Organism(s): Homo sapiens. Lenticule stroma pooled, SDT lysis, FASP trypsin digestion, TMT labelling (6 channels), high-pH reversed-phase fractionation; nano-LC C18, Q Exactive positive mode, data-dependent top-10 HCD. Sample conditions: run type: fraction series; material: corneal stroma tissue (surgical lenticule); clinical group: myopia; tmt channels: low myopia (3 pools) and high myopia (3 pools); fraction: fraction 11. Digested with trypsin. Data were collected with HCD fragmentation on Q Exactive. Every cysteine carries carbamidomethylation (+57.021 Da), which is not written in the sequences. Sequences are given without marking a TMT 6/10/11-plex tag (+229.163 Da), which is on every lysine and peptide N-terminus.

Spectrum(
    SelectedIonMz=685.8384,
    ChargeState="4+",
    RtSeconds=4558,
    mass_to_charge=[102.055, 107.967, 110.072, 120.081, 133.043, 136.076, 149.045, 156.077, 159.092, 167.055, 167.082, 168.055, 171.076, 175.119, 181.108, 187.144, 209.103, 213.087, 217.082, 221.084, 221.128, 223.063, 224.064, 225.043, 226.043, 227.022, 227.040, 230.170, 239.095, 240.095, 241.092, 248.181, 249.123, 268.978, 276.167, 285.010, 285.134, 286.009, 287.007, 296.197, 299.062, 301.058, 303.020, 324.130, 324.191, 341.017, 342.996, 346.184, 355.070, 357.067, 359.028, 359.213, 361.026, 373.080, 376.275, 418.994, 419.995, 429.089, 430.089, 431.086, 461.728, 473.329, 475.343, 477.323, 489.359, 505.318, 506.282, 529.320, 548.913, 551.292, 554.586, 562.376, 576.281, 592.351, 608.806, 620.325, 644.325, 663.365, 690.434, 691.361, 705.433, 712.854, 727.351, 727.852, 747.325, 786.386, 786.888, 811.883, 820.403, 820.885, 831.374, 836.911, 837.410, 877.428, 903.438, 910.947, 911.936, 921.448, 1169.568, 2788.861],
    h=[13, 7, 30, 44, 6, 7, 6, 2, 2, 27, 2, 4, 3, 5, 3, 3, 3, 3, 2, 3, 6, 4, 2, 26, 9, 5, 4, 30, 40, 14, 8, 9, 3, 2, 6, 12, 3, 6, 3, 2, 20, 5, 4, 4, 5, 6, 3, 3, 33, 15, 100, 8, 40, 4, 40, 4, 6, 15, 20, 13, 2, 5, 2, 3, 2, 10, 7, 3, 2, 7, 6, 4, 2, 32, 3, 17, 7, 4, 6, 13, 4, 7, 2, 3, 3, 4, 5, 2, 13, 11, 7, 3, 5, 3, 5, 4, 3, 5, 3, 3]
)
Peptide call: EFNAETFTFHADICTLSEK, carrying a sodium ion in place of a proton (+21.982 Da) at an undetermined site
Estimated probability: 90%
From protein: Albumin (ALB, P02768); Position in protein: 525-543; Species: Homo sapiens
Fragment ions: immonium F at 120.081, y1 at 376.275, y3 at 592.351, whole tag at 230.170, immonium H at 110.072, b3 at 620.325, b5 at 820.403, immonium E at 102.055, b4 at 691.361, y2 at 505.318, b1 at 359.213, y9++ at 644.325, b2 at 506.282, y10++ at 712.854, b12++ at 831.374, immonium C(cam) at 133.043, b6 at 921.448, y12++ isotope at 837.410, b6-H2O at 903.438, y11++ isotope at 786.888, y11++ at 786.386, a4 at 663.365, y4 at 705.433, y12++ at 836.911, y8++ at 608.806, b8 at 1169.568, b10++ isotope at 727.852, b10++ at 727.351